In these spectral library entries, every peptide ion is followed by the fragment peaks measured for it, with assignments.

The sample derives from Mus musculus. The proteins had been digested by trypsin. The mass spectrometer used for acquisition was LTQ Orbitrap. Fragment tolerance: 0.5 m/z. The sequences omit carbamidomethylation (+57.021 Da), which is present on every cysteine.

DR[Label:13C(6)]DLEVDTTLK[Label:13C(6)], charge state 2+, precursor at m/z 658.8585
248.14	12 <y2-H2O>
296.27	22
344.36	11
351.40	9
364.39	13
367.29	10 <y3>
368.33	8
386.53	8
389.13	8
393.54	18
397.96	17
408.40	15
420.34	10
424.44	10
440.46	8
444.27	7
448.10	14
467.57	14
468.44	8
469.51	16
481.56	15
507.33	11
526.39	7 <b9++>
532.27	10
542.77	10
557.74	10
583.95	11
597.21	9
599.46	16
601.59	100 <y10++>
615.35	20
627.14	9
636.62	36
637.39	11
640.76	35
641.76	30
642.47	22
649.60	62 <p-H2O++>
650.47	24
674.48	7
733.62	8
759.64	9
763.55	36
811.15	14
827.15	10
849.15	59 <b7>
849.87	10
850.57	9
861.75	11
862.65	9
904.74	10
944.70	11
951.80	15
965.90	8
1024.97	8
1050.85	21
1051.82	11
1052.73	14
1056.88	21
1067.93	10
1090.74	18
1117.65	7
1137.20	12
1164.69	23 <b10>
Confidence: 98%